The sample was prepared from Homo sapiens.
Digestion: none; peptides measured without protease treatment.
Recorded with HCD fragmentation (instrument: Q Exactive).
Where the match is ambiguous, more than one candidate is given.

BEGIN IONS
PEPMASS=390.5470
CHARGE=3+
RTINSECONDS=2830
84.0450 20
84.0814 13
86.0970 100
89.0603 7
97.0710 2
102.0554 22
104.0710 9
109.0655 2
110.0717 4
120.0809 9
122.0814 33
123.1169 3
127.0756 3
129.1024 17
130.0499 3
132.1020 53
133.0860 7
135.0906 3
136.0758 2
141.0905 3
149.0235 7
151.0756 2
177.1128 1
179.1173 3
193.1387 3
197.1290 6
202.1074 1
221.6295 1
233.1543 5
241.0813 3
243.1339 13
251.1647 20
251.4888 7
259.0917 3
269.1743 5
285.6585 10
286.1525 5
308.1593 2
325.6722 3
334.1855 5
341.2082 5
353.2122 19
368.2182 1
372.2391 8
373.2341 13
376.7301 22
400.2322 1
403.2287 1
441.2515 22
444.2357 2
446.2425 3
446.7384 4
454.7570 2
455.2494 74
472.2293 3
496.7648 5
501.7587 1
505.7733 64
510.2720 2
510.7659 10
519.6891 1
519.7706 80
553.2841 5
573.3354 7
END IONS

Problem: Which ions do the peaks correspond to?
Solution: 84.0450 [imm. E-H2O], 86.0970 [imm. L/I], 102.0554 [imm. E], 132.1020 [y1], 221.6295 [b3²⁺], 241.0813 [int. EE-H2O], 243.1339 [y2-H2O], 259.0917 [int. EE], 285.6585 [b4²⁺], 286.1525 [b2], 325.6722 [b5-NH3²⁺], 334.1855 [b5²⁺], 446.2425 [b7-H2O²⁺], 446.7384 [b7-NH3²⁺], 455.2494 [b7²⁺], 510.7659 [b8-H2O²⁺], 519.7706 [b8²⁺], 553.2841 [b4-NH3]

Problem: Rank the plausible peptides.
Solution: RERQPLEEL - 0.99

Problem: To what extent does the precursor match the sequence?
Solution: The m/z should be 390.5473 in theory, so the error is -0.7 ppm.